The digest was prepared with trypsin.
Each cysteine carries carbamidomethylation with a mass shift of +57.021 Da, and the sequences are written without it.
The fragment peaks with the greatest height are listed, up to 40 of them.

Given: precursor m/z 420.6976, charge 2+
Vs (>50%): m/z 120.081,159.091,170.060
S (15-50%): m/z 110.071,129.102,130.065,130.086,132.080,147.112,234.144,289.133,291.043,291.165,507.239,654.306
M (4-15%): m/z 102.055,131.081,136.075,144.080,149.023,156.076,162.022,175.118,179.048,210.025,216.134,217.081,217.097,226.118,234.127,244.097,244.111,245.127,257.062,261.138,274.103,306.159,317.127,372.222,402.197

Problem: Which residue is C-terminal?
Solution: K = lysine.

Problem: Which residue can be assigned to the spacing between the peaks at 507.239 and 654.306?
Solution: The gap is 147.067, which matches phenylalanine (F), residue mass 147.068.

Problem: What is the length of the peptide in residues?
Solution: Its length is 7 residues.

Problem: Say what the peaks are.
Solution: 102.055 immonium E, 120.081 immonium F, 129.102 y(1)-18, 130.086 y(1)-17, 147.112 y(1), 159.091 immonium W, 216.134 y(2)-18, 217.081 int(SE), 234.144 y(2), 274.103 int(SEG), 291.165 y(3), 306.159 a(2), 402.197 y(4)-18, 507.239 y(5), 654.306 y(6)

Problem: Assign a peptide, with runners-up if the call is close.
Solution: {"WFSEGSK": 0.99}